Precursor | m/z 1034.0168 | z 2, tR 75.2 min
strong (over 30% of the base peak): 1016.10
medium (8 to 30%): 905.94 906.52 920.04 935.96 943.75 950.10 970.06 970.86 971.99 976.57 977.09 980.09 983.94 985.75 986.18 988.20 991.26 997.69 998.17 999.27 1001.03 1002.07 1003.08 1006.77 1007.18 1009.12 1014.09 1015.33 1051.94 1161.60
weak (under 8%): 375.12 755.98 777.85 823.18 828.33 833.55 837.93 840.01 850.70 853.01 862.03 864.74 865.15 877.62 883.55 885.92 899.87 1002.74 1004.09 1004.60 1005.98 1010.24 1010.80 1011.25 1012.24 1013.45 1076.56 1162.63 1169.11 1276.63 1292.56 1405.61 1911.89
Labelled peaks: [(375.12, "y(3)"), (823.18, "y(7)"), (906.52, "b(5)"), (991.26, "y(9)"), (1076.56, "b(7)"), (1161.60, "y(11)"), (1162.63, "y(11) 13C"), (1276.63, "y(12)"), (1405.61, "y(13)")]
What it could be:
1. (tmtpro)-EIDEDGLPAYVADAER, probability 90%
Mods: a TMTpro tag on the N-terminus
Formula: C83[13C]7H140N20[15N]2O33
Calculated monoisotopic mass: 2066.0129 Da
Bond coverage: 6 of 15
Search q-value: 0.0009
Protein's organism: Streptomyces formicae
Order not shown by the fragments: E1-D3, G6-L7, P8-A9, Y10-D13, A14-R16

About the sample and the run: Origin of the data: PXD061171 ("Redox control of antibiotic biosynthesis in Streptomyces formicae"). The sample was sourced from Streptomyces formicae. Sample conditions: material: whole-cell biomass; medium: SFM agar; time: 5 days growth. The digest was prepared with trypsin. Which instrument and fragmentation? Orbitrap Eclipse and CID. Expect fragment mass errors of up to 0.5 m/z.